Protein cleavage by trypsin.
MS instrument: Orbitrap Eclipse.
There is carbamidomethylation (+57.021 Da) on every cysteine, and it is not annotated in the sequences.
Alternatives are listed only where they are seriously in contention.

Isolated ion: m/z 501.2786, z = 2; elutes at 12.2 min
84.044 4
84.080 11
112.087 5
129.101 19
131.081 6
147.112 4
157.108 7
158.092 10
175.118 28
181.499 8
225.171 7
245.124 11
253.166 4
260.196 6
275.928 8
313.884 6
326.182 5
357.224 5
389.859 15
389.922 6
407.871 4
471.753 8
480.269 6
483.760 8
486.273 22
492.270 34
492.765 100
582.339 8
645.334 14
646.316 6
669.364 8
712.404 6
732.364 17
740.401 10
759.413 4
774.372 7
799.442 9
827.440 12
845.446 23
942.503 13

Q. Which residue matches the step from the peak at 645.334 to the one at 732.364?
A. gap=87.030; residue=serine (S); residue mass=87.032

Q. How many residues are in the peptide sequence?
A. The peptide has 9 residues.

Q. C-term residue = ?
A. The residue is arginine (R).

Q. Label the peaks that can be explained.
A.
84.044: immonium Q-NH3
112.087: immonium R-NH3
157.108: y1-H2O+
158.092: y1-NH3+
175.118: y1+
245.124: y2-NH3+
253.166: b2-NH3+
326.182: b6-H2O++
357.224: b3+
492.270: precursor-H2O++
492.765: precursor-NH3++
582.339: b5+
645.334: y6+
669.364: b6+
732.364: y7+
740.401: b7+
799.442: a8+
827.440: b8+
845.446: y8+

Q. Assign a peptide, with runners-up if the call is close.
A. RLSPQSASR
Reliability: 99%

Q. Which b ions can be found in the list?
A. b3, b5, b6, b7 and b8.

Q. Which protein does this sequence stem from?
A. transaldolase (KIW84_042157, A0A9D5AMD5, Pisum sativum), residues 334 to 342.

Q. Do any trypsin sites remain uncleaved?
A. 1 skipped, after R1.

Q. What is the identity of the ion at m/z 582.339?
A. For m/z 582.339, the assignment is b5+: the first 5 residues (RLSPQ), charge 1+.